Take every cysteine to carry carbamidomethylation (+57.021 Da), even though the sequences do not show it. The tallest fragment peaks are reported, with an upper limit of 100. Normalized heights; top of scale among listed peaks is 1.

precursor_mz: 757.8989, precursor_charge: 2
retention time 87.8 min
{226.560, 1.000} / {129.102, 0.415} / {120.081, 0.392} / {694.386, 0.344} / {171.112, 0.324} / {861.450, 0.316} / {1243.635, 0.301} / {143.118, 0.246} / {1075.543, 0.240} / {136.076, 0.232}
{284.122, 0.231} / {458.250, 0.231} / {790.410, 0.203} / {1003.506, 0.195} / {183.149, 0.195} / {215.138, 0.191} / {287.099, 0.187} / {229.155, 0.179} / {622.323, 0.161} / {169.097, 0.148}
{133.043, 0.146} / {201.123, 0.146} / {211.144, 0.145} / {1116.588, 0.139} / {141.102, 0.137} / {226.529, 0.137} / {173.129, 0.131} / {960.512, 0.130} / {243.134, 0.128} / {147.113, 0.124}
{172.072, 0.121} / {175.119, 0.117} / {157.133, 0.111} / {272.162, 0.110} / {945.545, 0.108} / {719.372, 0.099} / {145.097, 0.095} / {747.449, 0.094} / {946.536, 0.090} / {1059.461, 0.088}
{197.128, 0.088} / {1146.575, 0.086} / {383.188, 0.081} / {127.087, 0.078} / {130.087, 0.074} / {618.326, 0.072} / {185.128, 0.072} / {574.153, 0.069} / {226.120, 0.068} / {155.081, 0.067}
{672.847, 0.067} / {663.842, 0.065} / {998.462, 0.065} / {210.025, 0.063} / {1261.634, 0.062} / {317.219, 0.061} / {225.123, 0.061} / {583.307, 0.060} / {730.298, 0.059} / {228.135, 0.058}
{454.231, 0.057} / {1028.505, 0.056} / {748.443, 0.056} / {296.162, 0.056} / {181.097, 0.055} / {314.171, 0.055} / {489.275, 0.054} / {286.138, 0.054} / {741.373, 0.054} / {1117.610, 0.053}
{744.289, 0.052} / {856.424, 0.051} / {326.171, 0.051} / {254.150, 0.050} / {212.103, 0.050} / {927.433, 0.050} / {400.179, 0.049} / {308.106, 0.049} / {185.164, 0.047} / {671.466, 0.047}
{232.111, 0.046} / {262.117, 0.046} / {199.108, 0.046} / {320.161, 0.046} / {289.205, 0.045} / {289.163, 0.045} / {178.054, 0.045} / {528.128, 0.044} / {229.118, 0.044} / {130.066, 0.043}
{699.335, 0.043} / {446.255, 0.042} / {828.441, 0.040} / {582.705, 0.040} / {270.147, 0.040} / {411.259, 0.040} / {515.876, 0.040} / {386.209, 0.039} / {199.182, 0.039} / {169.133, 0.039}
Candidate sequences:
- GLTPADVAACLEAVK	almost certain, 99%
Modifications: only the fixed ones
Chemical formula: C65H111N17O22S
Bond coverage: 11 of 14
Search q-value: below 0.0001
From protein: 8-amino-7-ketopelargonate synthase (Ferpe_1636, H9UDV1)
Location: 274-288
Organism: Fervidobacterium pennivorans
Neutral mass: 1513.783 Da
Termini: one end was not made by the enzyme
Matched peaks: {"129.102": "y1-H2O", "130.087": "y1-NH3", "133.043": "imm(C(cam))", "143.118": "a2", "147.113": "y1", "171.112": "b2", "229.155": "y2-NH3", "254.150": "b3-H2O", "270.147": "internal-TPA", "272.162": "b3", "284.122": "internal-PAD", "286.138": "internal-ADV", "296.162": "internal-LEA-H2O", "314.171": "internal-LEA", "317.219": "y3", "446.255": "y4", "454.231": "internal-PADVA", "622.323": "y12²⁺", "663.842": "y13-H2O²⁺", "672.847": "y13²⁺", "719.372": "y6", "790.410": "y7", "861.450": "y8", "960.512": "y9", "1075.543": "y10", "1146.575": "y11", "1243.635": "y12"}

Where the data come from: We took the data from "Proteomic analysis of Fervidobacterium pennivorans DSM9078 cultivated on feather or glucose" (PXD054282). The specimen is from Fervidobacterium pennivorans DSM 9078. Digested with trypsin. Source instrument: Orbitrap Exploris 480.